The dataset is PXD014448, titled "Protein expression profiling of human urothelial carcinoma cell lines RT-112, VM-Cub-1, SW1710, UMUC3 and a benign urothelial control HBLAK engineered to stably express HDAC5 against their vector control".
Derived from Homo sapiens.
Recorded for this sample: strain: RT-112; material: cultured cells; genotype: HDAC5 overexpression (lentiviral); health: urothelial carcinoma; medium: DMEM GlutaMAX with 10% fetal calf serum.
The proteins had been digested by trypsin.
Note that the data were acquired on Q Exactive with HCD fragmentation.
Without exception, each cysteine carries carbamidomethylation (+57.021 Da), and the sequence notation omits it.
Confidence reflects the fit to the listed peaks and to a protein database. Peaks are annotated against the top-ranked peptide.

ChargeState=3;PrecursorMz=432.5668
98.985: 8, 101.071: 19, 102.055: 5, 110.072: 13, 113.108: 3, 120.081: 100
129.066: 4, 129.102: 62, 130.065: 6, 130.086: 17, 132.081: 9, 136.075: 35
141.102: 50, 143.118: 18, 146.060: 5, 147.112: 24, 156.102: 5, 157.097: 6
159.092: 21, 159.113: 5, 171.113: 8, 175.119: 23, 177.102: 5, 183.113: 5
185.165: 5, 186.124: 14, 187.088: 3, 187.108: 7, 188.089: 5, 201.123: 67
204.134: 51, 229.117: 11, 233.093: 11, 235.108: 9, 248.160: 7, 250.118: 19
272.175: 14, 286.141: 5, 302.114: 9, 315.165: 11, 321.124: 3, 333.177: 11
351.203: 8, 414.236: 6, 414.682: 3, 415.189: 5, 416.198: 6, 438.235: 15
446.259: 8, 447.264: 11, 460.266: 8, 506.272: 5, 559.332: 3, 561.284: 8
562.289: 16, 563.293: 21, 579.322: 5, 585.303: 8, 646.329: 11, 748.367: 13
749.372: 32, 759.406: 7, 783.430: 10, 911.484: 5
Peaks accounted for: 175.119 = y1, 460.266 = y3, 559.332 = y4, 783.430 = y6, 911.484 = y7, 229.117 = b2, 286.141 = b3, 561.284 = b10(2+), 201.123 = a2, 101.071 = imm(Q), 110.072 = imm(H), 159.092 = imm(W)
Leading candidate: DIGVQSHVWVR, probability 99%
Modified residues: none; Elemental formula: C58H90N18O16; Theoretical neutral mass: 1294.6782 Da; Precursor mass error: +0.3 ppm; Intensity explained: 21%; Bond coverage: 7 of 10